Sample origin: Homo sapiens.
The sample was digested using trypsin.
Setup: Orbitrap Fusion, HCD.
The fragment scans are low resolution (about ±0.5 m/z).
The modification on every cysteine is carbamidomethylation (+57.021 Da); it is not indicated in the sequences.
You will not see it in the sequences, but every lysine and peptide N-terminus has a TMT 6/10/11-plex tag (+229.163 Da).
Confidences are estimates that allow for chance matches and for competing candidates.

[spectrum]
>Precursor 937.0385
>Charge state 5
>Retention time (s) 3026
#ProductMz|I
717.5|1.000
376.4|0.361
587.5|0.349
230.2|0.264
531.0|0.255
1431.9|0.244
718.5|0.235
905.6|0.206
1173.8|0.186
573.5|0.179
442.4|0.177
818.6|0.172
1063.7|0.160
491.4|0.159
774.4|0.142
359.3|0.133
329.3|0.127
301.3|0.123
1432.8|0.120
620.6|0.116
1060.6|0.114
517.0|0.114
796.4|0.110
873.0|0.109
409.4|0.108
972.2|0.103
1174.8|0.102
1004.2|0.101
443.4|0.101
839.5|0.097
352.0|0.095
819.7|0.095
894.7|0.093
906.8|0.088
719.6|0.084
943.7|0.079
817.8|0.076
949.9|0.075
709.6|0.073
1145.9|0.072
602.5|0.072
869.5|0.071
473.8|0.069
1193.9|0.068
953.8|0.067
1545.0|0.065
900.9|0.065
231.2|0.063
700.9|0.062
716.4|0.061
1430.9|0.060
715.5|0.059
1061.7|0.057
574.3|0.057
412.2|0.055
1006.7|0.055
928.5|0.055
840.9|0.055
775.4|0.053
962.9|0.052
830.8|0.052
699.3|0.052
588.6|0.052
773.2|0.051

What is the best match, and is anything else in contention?
KDDENIPM(ox)ETEETHLEETTESQQNGEEGTSTPEDK
Estimated confidence: secure, 99%

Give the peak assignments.
  352.0 b2^2
  359.3 y4^2 or y1-17
  376.4 y1
  409.4 b3^2
  473.8 b4^2
  491.4 y2
  531.0 b5^2
  587.5 b1
  588.6 b1 M+1
  602.5 y3-18
  620.6 y3
  709.6 b8^2
  717.5 y4
  718.5 y4 M+1
  818.6 y5
  819.7 y5 M+1
  839.5 b17^3
  873.0 b18^3
  905.6 y6
  906.8 y6 M+1
  928.5 b4-18
  953.8 b12^2
  1004.2 b13^2
  1006.7 y7
  1060.6 b5
  1061.7 b5 M+1
  1063.7 y8
  1173.8 b6
  1174.8 b6 M+1
  1193.9 b16^2